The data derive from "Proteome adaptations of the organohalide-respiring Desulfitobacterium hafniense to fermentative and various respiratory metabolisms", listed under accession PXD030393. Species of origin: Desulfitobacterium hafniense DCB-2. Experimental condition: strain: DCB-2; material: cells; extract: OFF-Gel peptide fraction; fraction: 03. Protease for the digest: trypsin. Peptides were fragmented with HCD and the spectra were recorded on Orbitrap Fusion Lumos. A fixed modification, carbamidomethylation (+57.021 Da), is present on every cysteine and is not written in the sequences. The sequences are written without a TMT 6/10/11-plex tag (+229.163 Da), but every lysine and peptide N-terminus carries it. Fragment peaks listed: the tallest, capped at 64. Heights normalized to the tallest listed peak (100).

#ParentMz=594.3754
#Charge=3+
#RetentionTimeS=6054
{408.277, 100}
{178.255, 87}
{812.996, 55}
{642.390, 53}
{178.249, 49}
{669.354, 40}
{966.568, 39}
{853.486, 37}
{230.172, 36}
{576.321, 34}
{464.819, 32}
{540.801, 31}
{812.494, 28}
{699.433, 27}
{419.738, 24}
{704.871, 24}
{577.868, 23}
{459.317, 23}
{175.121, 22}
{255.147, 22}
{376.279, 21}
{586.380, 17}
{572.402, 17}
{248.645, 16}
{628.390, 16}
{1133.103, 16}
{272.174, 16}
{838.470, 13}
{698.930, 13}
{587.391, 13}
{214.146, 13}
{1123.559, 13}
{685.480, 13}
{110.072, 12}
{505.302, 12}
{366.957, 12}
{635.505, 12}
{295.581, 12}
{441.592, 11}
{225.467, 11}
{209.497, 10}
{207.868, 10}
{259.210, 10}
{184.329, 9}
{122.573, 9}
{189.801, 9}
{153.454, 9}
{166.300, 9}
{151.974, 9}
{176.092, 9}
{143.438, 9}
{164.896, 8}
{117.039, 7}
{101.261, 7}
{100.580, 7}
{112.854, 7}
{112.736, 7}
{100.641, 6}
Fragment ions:
ion	m/z
y1	175.121
whole tag	230.172
y2-17	255.147
y2	272.174
b3^2	408.277
b4^2	464.819
b6^2	577.868
int(KDL)	586.380
b7^2	642.390
b8^2	698.930
y7	853.486
y8	966.568
Suggested sequence: LKDLPEELLPR
Confidence: very high, 99%
Competing matches: none close
Calculated monoisotopic mass: 1780.0864 Da; Explained intensity: 34%; Bonds covered: 7 of 10; Protein match: UPF0758 protein Dhaf_4352 (Dhaf_4352, B8FVF5); Taxon: Desulfitobacterium hafniense; Measured neutral mass: 1780.104 Da; Stretches of unproven order: L1-D3, P5-E6